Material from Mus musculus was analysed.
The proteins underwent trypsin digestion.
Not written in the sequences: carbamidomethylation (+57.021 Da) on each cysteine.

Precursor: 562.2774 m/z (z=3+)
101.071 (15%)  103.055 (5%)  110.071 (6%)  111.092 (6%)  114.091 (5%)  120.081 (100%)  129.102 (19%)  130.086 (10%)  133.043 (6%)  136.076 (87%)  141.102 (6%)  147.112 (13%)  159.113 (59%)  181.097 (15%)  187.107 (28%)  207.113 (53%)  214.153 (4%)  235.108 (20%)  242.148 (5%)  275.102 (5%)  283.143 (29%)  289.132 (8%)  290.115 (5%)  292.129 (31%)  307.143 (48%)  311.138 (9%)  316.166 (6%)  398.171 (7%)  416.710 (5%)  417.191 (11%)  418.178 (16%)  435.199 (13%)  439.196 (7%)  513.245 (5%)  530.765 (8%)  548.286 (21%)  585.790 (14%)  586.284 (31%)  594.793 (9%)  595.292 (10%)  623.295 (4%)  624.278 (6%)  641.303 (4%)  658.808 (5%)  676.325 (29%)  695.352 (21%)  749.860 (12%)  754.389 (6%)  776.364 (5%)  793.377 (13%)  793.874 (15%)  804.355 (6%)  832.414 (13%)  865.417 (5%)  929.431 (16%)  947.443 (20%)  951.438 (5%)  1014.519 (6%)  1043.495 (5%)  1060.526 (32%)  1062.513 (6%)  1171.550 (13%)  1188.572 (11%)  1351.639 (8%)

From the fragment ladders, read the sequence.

A precursor at m/z 562.2774 with charge 3+ means a neutral mass of 1683.810 Da.

Reading from the C-terminal end, the y series starts at water plus a proton (19.018):
y1 147.112: +128.094 = K
y2 307.143: +160.031 = C(+57.02)
y3 435.199: +128.056 = Q
y4 548.286: +113.087 = L/I
y5 695.352: +147.066 = F
y6 832.414: +137.062 = H
y7 947.443: +115.029 = possibly D
y8 1060.526: +113.083 = L/I
y9 1188.572: +128.046 = Q
y10 1351.639: +163.067 = Y
Interval from the last y ion to the full peptide (MH+): 333.18 = a gap that this step does not resolve

Combined: [333.18]YQL[115.029]HFLQCK. These steps give only the mass of each gap. Each L may be isoleucine.

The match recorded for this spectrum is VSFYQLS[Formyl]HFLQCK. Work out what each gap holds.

Gap 333.18 -> VSF (333.169)
Gap 115.029 -> S[Formyl] (115.027)
The whole peptide comes to 1683.808 Da, against 1683.810 measured.

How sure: 0.90
Annotated peaks: 147.11 = y1 +K | 307.14 = y2 +C | 435.20 = y3 +Q | 548.29 = y4 +L | 695.35 = y5 +F | 832.41 = y6 +H | 416.71 = y6++ | 947.44 = y7 +S[Formyl] | 1060.53 = y8 +L | 530.77 = y8++ | 1188.57 = y9 +Q | 594.79 = y9++ | 1351.64 = y10 +Y | 676.33 = y10++ | 749.86 = y11++ +F | 793.38 = y12++ +S | 187.11 = b2 +VS | 129.10 = y1-H2O | 130.09 = y1-NH3 | 289.13 = y2-H2O | 290.12 = y2-NH3 | 417.19 = y3-H2O | 418.18 = y3-NH3 | 929.43 = y7-H2O | 1043.50 = y8-NH3 | 1171.55 = y9-NH3 | 585.79 = y9-H2O++ | 586.28 = y9-NH3++ | 316.17 = b3-H2O | 159.11 = a2 | 207.11 = int SF-CO | 214.15 = int QL-CO | 235.11 = int SF | 242.15 = int QL | 283.14 = int FY-CO | 292.13 = int YQ | 311.14 = int FY | 398.17 = int SFY | 439.20 = int FYQ | 513.25 = int LS[Formyl]HF | 101.07 = imm Q | 110.07 = imm H | 120.08 = imm F | 133.04 = imm C(cam) | 136.08 = imm Y | 595.29 = y9++ isotope | 793.87 = y12++ isotope